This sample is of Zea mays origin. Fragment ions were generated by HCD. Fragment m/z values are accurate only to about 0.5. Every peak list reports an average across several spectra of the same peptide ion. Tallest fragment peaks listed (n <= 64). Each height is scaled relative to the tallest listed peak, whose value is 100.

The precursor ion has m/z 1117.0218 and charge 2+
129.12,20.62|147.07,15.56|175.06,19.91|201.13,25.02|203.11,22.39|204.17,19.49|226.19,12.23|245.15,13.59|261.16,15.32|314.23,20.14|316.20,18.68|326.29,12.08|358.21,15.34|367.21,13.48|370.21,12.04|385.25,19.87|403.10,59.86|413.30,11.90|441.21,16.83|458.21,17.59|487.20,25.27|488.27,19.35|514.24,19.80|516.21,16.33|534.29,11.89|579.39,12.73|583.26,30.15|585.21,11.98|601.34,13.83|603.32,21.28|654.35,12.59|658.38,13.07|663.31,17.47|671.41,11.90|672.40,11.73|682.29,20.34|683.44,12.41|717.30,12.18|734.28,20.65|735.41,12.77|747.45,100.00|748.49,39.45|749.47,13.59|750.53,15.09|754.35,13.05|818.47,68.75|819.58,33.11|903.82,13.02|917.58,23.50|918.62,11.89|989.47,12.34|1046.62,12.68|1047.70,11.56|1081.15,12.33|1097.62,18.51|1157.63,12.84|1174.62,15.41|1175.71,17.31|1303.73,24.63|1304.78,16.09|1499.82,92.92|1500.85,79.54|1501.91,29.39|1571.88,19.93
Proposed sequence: SDEAMEAPVEQEVAPASTMIK
Posterior probability: 99%
Intensity explained: 58%
Labelled peaks:
y7	747.45
y14	1499.82
y14+i	1500.85
y8	818.47
b4	403.10
y7+i	748.49
y8+i	819.58
y12	1303.73
y9	917.58
b2	203.11
b7	734.28
y1-H2O	129.12
b3-H2O	314.23
a2	175.06
b4-H2O	385.25
b6	663.31
b5-H2O	516.21
y12+i	1304.78
y1	147.07
y11	1174.62
y14^2	750.53
y11-NH3	1157.63
b7+i	735.41
y5	579.39
y10	1046.62
b5	534.29
y9+i	918.62